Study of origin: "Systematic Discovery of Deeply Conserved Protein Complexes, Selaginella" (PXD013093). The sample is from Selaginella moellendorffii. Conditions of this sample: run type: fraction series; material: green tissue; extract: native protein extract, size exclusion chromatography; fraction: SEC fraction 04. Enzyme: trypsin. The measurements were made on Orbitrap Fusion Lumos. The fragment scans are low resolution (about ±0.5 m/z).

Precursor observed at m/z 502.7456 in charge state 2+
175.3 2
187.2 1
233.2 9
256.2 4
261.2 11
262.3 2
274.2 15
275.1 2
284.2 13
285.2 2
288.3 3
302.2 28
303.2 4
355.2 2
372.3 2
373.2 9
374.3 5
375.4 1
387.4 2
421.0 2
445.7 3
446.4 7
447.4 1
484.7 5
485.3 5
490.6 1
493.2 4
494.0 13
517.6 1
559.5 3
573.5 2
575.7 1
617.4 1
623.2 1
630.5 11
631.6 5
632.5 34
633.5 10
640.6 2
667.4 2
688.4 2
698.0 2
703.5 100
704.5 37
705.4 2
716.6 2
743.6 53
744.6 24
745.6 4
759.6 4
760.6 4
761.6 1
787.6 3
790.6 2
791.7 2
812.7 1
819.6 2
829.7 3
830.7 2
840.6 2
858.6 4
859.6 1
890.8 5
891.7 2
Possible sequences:
- DWAWEVAK	almost certain, 99%
Calculated monoisotopic mass: 1003.4763 Da | Precursor error: +0.3 ppm | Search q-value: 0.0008 | Measured neutral mass: 1003.477 Da
What each peak is: 446.4 y4, 632.5 y5 +W, 703.5 y6 +A, 302.2 b2 +DW, 373.2 b3 +A, 559.5 b4 +W, 688.4 b5 +E, 787.6 b6 +V, 858.6 b7 +A, 284.2 b2-H2O, 840.6 b7-H2O, 274.2 a2, 494.0 parent-H2O^2+, 447.4 y4 iso1, 633.5 y5 iso1, 704.5 y6 iso1, 859.6 b7 iso1